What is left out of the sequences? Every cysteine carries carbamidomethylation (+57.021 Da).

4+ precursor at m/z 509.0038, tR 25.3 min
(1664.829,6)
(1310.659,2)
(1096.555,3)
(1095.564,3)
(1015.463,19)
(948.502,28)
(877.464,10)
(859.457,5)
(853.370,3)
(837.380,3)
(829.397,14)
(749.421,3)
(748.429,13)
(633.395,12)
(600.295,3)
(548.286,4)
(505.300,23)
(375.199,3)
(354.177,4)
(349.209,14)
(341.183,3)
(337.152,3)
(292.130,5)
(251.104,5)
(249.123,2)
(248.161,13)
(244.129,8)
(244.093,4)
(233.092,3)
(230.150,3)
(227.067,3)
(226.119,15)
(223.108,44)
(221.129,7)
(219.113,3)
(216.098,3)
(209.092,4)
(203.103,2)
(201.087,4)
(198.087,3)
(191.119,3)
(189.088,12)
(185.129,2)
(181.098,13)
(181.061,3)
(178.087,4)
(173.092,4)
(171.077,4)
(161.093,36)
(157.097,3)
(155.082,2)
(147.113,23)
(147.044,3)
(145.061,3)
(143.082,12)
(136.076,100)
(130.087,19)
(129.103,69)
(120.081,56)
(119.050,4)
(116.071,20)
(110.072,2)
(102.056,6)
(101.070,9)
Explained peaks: {"imm. Q": 101.070, "imm. E": 102.056, "y2-NH3++": 116.071, "imm. F": 120.081, "y1-H2O": 129.103, "y1-NH3": 130.087, "imm. Y": 136.076, "y1": 147.113, "GV internal": 157.097, "a2": 161.093, "b2-H2O": 171.077, "AE-CO internal": 173.092, "b2": 189.088, "FA-CO internal": 191.119, "NT-H2O internal": 198.087, "AE internal": 201.087, "TT internal": 203.103, "NT internal": 216.098, "FA internal": 219.113, "TF-CO internal": 221.129, "SY-CO internal": 223.108, "y2-H2O": 230.150, "SY-H2O internal": 233.092, "QD internal": 244.093, "DK internal": 244.129, "y2": 248.161, "TF internal": 249.123, "SY internal": 251.104, "YQ internal": 292.130, "y3": 349.209, "y5": 505.300, "y10++": 548.286, "y6": 633.395, "y7": 748.429, "b7": 837.380, "y8-H2O": 859.457, "y8": 877.464, "y9": 948.502, "y10": 1095.564, "y12": 1310.659, "y15-NH3": 1664.829}
ID: TSYQDKNTFAEDKGVTTK, confident, 99%
Calculated monoisotopic mass: 2031.9749 Da
Bond coverage: 12 of 17
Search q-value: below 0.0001
Precursor neutral mass: 2031.986 Da
Order not shown by the fragments: T1-S2, Y3-K6, G14-V15

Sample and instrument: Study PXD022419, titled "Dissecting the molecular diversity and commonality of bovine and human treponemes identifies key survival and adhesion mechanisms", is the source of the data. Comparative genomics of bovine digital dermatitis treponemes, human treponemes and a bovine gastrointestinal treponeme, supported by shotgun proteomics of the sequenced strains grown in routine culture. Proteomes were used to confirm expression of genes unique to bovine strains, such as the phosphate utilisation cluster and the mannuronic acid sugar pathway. Sample details: material: cell pellet. Enzymatic digestion was performed using trypsin. Mass spectrometer used: Q Exactive.